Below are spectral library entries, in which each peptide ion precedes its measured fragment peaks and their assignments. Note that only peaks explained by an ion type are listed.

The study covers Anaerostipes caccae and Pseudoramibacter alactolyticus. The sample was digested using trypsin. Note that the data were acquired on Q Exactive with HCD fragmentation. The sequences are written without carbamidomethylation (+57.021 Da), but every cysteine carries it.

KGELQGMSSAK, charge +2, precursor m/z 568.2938
84.0450 121 E-H2O immonium
84.0813 999 K-NH3 immonium
86.0969 199 L/I immonium
101.0713 170 Q immonium
101.1080 120 a1+
129.1025 867 y1-H2O+
130.0865 216 y1-NH3+
147.1129 326 y1+
186.1240 110 b2+
218.1502 85 y2+
559.2854 125 precursor-H2O++
559.7778 138 precursor-NH3++
580.2725 164 y6+
708.3268 108 y7+
1007.4758 305 y10+
Chance of being right: 99%